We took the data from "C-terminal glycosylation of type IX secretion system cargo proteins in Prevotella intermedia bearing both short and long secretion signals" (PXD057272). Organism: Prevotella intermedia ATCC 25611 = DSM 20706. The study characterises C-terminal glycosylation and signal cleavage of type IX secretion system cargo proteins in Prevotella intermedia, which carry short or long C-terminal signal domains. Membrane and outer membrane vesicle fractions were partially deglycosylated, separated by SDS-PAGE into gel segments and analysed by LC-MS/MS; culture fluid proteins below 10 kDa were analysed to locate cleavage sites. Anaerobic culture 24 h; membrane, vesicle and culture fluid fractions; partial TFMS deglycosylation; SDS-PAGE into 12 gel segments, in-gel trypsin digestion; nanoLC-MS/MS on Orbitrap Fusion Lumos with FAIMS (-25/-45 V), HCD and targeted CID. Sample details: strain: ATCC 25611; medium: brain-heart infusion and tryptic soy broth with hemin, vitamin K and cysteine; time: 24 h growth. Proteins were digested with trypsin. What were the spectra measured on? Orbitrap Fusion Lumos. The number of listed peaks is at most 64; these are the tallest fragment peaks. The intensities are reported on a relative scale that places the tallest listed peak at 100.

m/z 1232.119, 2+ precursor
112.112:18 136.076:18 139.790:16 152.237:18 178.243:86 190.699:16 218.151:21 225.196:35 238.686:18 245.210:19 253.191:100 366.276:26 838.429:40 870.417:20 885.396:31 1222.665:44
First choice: [Delta:H(2)C(2)]-ILLC[Carbamidomethyl]EDDENLGTLLSEYLQAK
Certainty: 40%
Close rivals: nothing close
Annotated peaks: 218.151 y2; 838.429 y7; 1222.665 y11; 253.191 b2; 366.276 b3; 885.396 b7; 112.112 a1; 225.196 a2; 136.076 imm Y